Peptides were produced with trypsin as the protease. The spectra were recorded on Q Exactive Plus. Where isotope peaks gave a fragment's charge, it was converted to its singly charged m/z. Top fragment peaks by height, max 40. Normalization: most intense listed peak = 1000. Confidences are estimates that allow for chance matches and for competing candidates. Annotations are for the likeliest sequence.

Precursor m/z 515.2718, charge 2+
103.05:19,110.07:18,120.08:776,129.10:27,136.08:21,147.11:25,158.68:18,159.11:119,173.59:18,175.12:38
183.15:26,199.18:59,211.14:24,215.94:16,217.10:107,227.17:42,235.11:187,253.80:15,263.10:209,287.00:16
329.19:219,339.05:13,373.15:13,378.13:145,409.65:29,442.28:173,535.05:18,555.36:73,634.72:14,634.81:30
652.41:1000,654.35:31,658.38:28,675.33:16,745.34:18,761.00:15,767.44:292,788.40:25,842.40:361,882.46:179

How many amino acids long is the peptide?
9 residues in total.

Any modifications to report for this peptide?
No, none to report.

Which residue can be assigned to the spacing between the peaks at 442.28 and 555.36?
Gap: 113.08 | Match: leucine or isoleucine (L/I) | Residue mass: 113.08

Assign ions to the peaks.
m/z 175.12: y1 +R
m/z 329.19: y3 +GP
m/z 442.28: y4 +L
m/z 555.36: y5 +L
m/z 652.41: y6 +P
m/z 767.44: y7 +D
m/z 882.46: y8 +D
m/z 263.10: b2 +FD
m/z 378.13: b3 +D
m/z 235.11: a2
m/z 183.15: PL-CO internal
m/z 199.18: LL-CO internal
m/z 211.14: PL internal
m/z 227.17: LL internal
m/z 120.08: imm(F)

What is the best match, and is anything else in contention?
FDDPLLGPR (prob. 99%)

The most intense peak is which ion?
m/z 652.41: y6, the last 6 residues (PLLGPR), charge 1+.

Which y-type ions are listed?
y1, y3, y4, y5, y6, y7 and y8.